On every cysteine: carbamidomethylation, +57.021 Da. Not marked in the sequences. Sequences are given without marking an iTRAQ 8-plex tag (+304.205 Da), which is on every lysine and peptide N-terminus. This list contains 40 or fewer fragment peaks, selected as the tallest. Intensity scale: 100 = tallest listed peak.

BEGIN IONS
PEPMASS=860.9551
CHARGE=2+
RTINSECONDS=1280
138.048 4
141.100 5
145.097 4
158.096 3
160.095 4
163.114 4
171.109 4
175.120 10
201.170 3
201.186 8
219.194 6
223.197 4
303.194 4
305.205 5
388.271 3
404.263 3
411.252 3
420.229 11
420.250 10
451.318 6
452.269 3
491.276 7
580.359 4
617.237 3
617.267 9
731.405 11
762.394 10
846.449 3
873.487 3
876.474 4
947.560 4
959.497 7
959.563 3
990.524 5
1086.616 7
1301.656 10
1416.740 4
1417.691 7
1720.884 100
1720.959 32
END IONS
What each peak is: y1+ 175.120, y7+ 731.405, y9+ 959.497, y13+ 1301.656, b2+ 491.276, b5+ 762.394
Peptide call: DAGVDIDAGSELVR
Match probability: 90%
Modified residues: only the fixed ones
Elemental formula: C65[13C]7H121N20[15N]O27
Monoisotopic mass: 1719.8946 Da
Precursor error: +0.6 ppm
Explained intensity: 16%
Bond coverage: 5 of 13
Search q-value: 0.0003
Neutral mass: 1719.896 Da
Order not fixed by the main ion series: G3-D5, I6-D7, A8-V13

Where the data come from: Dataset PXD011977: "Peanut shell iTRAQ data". The sample derives from Arachis hypogaea. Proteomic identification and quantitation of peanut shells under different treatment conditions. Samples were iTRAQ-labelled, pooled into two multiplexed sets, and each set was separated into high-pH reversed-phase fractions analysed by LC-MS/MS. Recorded for this sample: run type: fraction series; material: shell; extract: high-pH reversed-phase peptide fraction; itraq channels: mixed treatment conditions. Protease used: trypsin. The instrument in this experiment was TripleTOF 5600.